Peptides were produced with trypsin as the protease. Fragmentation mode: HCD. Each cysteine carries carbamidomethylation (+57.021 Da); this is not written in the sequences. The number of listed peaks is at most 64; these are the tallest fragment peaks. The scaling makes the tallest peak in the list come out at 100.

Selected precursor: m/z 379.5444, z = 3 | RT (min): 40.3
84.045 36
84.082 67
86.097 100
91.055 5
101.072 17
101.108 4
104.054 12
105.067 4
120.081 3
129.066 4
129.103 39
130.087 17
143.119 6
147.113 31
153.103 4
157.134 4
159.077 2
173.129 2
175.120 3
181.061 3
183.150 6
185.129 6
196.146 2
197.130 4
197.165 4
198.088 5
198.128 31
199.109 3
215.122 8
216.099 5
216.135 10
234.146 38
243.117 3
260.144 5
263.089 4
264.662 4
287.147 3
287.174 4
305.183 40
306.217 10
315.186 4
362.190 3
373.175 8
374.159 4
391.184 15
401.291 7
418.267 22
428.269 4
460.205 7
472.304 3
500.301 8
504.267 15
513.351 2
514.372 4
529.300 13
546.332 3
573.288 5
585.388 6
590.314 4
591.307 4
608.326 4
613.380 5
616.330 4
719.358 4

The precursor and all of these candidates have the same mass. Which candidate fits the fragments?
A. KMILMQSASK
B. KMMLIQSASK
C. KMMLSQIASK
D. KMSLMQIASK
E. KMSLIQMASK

It is C, KMMLSQIASK.

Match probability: 0.99
Matched peaks: y_1 (147.113), y_2 (234.146), y_3 (305.183), y_4 (418.267), y_5 (546.332), b_2 (260.144), b_3 (391.184), b_4 (504.267), b_5 (591.307), b_6 (719.358), y_1-H2O (129.103), y_1-NH3 (130.087), y_2-H2O (216.135), y_3-H2O (287.174), y_5-NH3 (529.300), y_5-H2O++ (264.662), y_6-NH3 (616.330), b_2-NH3 (243.117), b_3-H2O (373.175), b_3-NH3 (374.159), b_5-H2O (573.288), b_5-H2O++ (287.147), a_1 (101.108), internal IA-CO (157.134), internal AS (159.077), internal IA (185.129), internal SQ-H2O (198.088), internal SQ (216.099), internal MM (263.089), imm Q-NH3 (84.045), imm K-NH3 (84.082), imm L/I (86.097), imm Q (101.072), imm M (104.054)